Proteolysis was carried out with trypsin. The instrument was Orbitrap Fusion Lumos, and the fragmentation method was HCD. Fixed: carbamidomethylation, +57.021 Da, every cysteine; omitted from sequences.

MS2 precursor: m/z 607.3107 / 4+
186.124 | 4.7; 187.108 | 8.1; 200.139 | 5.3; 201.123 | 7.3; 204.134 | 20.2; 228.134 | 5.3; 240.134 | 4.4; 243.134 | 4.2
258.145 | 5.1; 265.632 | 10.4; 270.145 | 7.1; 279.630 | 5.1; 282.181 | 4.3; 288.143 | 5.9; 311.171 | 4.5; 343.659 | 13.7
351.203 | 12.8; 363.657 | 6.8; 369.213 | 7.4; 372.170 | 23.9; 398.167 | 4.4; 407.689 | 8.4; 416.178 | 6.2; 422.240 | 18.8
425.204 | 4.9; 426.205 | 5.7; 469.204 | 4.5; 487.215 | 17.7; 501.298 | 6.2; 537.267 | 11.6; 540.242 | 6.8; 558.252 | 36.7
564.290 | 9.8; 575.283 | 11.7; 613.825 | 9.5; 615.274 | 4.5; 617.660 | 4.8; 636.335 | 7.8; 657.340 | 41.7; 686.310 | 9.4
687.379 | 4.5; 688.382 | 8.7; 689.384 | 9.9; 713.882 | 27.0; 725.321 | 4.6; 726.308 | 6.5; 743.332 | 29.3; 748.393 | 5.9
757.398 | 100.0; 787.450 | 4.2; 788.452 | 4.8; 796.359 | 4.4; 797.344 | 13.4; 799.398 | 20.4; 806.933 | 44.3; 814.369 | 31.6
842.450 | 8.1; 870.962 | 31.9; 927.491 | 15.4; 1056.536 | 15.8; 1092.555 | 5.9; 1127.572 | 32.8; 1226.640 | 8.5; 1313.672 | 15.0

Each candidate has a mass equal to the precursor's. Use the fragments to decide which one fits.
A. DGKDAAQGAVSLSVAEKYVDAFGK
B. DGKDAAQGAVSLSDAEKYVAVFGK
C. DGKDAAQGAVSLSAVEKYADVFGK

It is A, DGKDAAQGAVSLSVAEKYVDAFGK.

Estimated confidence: confident
Ions assigned: y2-H2O+ = 186.124, y2-NH3+ = 187.108, internal SL = 201.123, y2+ = 204.134, internal GAV = 228.134, internal EK-H2O = 240.134, internal EK = 258.145, b6++ = 279.630, b7++ = 343.659, y3+ = 351.203, b8-NH3++ = 363.657, b8++ = 372.170, b4-H2O+ = 398.167, b9++ = 407.689, b4+ = 416.178, y4+ = 422.240, b5-H2O+ = 469.204, b5+ = 487.215, y5+ = 537.267, b6-H2O+ = 540.242, b6+ = 558.252, y10++ = 564.290, y11++ = 613.825, y6+ = 636.335, y12++ = 657.340, b7+ = 686.310, y13++ = 713.882, b8-H2O+ = 725.321, b8-NH3+ = 726.308, b8+ = 743.332, y14-H2O++ = 748.393, y14++ = 757.398, b9-H2O+ = 796.359, b9-NH3+ = 797.344, y7+ = 799.398, y15++ = 806.933, b9+ = 814.369, y16++ = 842.450, y17++ = 870.962, y8+ = 927.491, y9+ = 1056.536, y10+ = 1127.572, y11+ = 1226.640, y12+ = 1313.672